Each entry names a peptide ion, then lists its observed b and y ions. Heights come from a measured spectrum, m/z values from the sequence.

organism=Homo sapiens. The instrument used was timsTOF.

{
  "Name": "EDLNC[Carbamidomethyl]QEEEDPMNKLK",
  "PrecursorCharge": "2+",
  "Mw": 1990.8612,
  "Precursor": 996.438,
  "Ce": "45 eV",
  "peak_mz": [472.204,502.335,632.234,730.428,760.293,845.455,1018.378,1360.641],
  "relInt": [786,440,746,986,639,999,533,826],
  "ann": ["b4","y4","b5","y6","b6","y7","b8","y11"]
}

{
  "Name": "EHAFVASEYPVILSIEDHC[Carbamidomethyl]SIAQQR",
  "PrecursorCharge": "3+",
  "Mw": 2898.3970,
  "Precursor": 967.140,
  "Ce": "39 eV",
  "peak_mz": [338.146,485.214,566.259,655.320,835.420,1158.568,1443.665],
  "relInt": [590,770,734,806,999,638,481],
  "ann": ["b3","b4","b10^2","b6","y14^2","y20^2","y12"]
}

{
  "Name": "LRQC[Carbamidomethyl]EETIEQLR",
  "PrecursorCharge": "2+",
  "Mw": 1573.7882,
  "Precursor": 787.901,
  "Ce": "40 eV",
  "peak_mz": [545.304,558.282,658.388,759.436,888.479,917.415,1030.499,1159.541,1177.552],
  "relInt": [393,539,550,438,999,561,988,471,831],
  "ann": ["y4","b4","y5","y6","y7","b7","b8","b9","y9"]
}

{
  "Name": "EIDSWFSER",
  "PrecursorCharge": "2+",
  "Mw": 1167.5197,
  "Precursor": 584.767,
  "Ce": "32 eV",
  "peak_mz": [391.194,538.262,724.341,811.373,926.400,1039.484],
  "relInt": [135,797,471,999,707,606],
  "ann": ["y3","y4","y5","y6","y7","y8"]
}

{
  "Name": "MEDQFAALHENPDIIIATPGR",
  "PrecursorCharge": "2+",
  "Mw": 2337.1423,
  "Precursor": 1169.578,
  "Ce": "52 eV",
  "peak_mz": [501.278,614.362,793.319,840.530,1043.462,1052.610],
  "relInt": [999,801,814,456,752,407],
  "ann": ["y5","y6","b7","y8","b9","y10"]
}

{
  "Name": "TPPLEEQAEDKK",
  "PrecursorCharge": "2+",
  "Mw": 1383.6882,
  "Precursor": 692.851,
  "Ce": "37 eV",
  "peak_mz": [390.235,590.314,718.373,795.388,976.458,1186.595],
  "relInt": [511,686,519,145,999,503],
  "ann": ["y3","y5","y6","b7","y8","y10"]
}

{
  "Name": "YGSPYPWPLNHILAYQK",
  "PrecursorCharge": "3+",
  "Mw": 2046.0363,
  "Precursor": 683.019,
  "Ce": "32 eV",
  "peak_mz": [568.240,598.843,735.440,740.409,821.941,851.372,870.467,1382.758],
  "relInt": [335,316,707,999,682,323,577,124],
  "ann": ["b5","y10^2","y6","y12^2","y13^2","b7","y14^2","y11"]
}

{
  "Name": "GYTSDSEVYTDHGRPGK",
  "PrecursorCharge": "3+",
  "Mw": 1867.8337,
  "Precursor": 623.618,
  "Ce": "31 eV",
  "peak_mz": [322.140,409.172,434.225,514.310,515.757,565.291,629.812,651.369,673.328,730.842,774.358,784.834,824.882,867.443,1030.506,1129.575],
  "relInt": [435,347,623,429,723,658,294,840,552,505,999,405,500,206,347,176],
  "ann": ["b3","b4","y8^2","y5","y9^2","y10^2","y11^2","y6","y12^2","y13^2","y14^2","b14^2","y15^2","y8","y9","y10"]
}

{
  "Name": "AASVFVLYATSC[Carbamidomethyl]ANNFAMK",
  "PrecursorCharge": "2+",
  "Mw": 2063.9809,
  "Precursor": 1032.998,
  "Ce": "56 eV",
  "peak_mz": [329.182,349.190,476.250,496.259,575.319,610.302,688.403,724.345,795.382,851.466,922.503,955.412,1042.444,1143.492,1214.529,1377.593,1490.677,1589.745],
  "relInt": [654,285,691,390,563,255,496,285,278,466,436,743,999,436,278,683,533,285],
  "ann": ["b4","y3","b5","y4","b6","y5","b7","y6","y7","b8","b9","y8","y9","y10","y11","y12","y13","y14"]
}

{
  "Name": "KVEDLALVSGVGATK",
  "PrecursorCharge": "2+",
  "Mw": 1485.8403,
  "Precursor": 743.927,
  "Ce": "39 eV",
  "peak_mz": [376.219,472.240,532.309,585.324,619.341,656.361,718.409,769.445,868.514,902.531,1012.567],
  "relInt": [493,658,708,999,873,873,797,557,835,797,266],
  "ann": ["y4","b4","y6","b5","y7","b6","y8","b7","b8","y10","b10"]
}

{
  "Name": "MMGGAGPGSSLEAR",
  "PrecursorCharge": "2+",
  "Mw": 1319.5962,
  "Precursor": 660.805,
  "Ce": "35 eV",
  "peak_mz": [375.199,377.131,575.315,662.347,719.368,816.421,873.442,944.480,1001.501,1058.522,1189.563],
  "relInt": [437,343,366,504,268,999,428,196,227,558,156],
  "ann": ["y3","b4","y5","y6","y7","y8","y9","y10","y11","y12","y13"]
}

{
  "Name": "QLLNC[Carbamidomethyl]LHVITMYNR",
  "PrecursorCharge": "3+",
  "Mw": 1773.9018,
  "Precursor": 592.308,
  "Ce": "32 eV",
  "peak_mz": [452.225,489.763,517.266,583.266,653.823,684.313,710.845,767.387,797.397,896.466,1033.525,1146.609],
  "relInt": [831,865,588,604,823,999,949,789,160,369,176,470],
  "ann": ["y3","b8^2","y8^2","y4","y10^2","y5","y11^2","y12^2","y6","y7","y8","y9"]
}

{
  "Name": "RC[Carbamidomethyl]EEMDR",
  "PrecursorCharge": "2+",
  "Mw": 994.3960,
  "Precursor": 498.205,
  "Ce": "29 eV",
  "peak_mz": [421.186,446.182,550.229,575.224,679.272,706.265,821.292,839.302],
  "relInt": [999,869,260,130,545,441,895,856],
  "ann": ["y3","b3","y4","b4","y5","b5","b6","y6"]
}

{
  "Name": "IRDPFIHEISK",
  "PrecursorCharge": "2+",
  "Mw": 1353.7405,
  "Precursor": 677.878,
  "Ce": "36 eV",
  "peak_mz": [385.219,476.271,613.330,629.341,726.414,742.425,879.484,1008.526,1121.610],
  "relInt": [381,465,999,409,173,125,479,409,319],
  "ann": ["b3","y4","y5","b5","y6","b6","b7","b8","b9"]
}